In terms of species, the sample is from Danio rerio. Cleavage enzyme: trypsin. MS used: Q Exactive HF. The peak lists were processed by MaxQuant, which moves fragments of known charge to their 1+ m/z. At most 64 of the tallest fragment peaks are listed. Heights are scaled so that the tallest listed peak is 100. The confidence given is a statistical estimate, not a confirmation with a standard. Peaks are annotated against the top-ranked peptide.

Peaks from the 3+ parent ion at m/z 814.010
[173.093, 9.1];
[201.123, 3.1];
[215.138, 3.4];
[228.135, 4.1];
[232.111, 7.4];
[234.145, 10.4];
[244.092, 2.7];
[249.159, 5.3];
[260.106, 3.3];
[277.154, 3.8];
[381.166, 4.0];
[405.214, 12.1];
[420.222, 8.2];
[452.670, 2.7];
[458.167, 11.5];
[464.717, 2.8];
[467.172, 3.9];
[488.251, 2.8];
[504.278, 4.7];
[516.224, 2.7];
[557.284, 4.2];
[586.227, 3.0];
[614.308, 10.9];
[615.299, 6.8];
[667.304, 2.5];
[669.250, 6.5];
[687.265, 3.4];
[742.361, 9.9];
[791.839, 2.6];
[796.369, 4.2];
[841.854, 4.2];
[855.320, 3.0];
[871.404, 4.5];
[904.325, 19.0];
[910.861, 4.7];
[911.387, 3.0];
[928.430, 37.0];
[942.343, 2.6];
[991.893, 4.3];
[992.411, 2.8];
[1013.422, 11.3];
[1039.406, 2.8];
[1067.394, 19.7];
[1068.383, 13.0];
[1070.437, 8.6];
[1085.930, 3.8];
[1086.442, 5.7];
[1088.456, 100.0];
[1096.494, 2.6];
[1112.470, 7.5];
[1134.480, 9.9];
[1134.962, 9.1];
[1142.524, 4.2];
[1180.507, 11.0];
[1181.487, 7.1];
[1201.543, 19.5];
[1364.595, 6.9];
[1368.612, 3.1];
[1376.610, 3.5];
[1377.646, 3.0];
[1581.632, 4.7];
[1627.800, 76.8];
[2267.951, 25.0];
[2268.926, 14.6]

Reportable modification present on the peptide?
Yes, the following: carbamidomethylation on C11 and carbamidomethylation on C14.

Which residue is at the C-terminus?
Lysine, symbol K.

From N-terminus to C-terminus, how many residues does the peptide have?
Residues: 22.

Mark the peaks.
| m/z | ion |
|---|---|
| 234.145 | y2 +SK |
| 420.222 | y3 +W |
| 557.284 | y4 +H |
| 614.308 | y5 +G |
| 742.361 | y6 +Q |
| 871.404 | y7 +E |
| 928.430 | y8 +G |
| 464.717 | y8^2 |
| 1088.456 | y9 +C[Carbamidomethyl] |
| 1201.543 | y10 +I |
| 1364.595 | y11 +Y |
| 1581.632 | y13 +GC[Carbamidomethyl] |
| 841.854 | y14^2 +T |
| 991.893 | y17^2 +GDQ |
| 1085.930 | y19^2 +GM |
| 2267.951 | y20 +P |
| 1134.480 | y20^2 |
| 173.093 | b2 +TA |
| 911.387 | y8-17 |
| 1070.437 | y9-18 |
| 244.092 | internal DQ |
| 249.159 | internal YI-28 |
| 277.154 | internal YI |
| 381.166 | internal GHW |
| 458.167 | internal PGMGD |
| 586.227 | internal PGMGDQ |

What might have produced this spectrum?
{"TAPGMGDQTGC[Carbamidomethyl]YIC[Carbamidomethyl]GEQGHWSK": "99%"}

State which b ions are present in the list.
b2.

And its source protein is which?
RNA binding motif protein 4.2 (rbm4.2, Q803F7), residues 152 to 173.